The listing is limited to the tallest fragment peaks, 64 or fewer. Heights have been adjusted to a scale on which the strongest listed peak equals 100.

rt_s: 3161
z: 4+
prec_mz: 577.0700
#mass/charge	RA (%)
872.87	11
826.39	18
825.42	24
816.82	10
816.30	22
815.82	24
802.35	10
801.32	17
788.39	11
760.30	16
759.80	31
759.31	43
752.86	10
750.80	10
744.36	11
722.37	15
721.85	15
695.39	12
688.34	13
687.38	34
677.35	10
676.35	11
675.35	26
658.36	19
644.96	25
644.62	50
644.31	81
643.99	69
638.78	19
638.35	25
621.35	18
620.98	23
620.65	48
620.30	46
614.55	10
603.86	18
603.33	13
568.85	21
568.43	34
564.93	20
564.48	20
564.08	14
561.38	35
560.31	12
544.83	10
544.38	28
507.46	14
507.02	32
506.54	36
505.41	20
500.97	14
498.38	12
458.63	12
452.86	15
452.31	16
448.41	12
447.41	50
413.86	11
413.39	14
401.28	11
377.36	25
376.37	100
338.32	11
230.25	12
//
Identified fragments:
- 376.37: y1
- 447.41: y2
- 561.38: y3
- 675.35: y4
- 788.39: y5
- 695.39: y8++
- 752.86: y9++
- 687.38: b4
- 759.31: b9++
- 816.30: b10++
- 377.36: y1 isotope
- 448.41: y2 isotope
- 676.35: y4 isotope
- 688.34: b4 isotope
Rank 1: [TMT6plex]-TENLNDDEK[TMT6plex]LNNAK[TMT6plex]
How sure: 99%
Matched intensity: 27%
Bonds covered: 8 of 13
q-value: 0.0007
Taxon: Homo sapiens
Observed mass: 2304.251 Da
Order not shown by the fragments: T1-L4, D7-K9

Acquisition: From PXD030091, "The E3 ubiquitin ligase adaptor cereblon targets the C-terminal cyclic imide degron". Species listed for the study: Homo sapiens and Bos taurus. Sample details: strain: MM.1S; material: cultured cells; extract: tryptic peptides, high-pH reversed-phase fraction; fraction: 8. Digestion protease: trypsin. These are CID spectra acquired on Orbitrap Fusion Lumos. Fragment masses are of low resolution, good to about 0.5 m/z.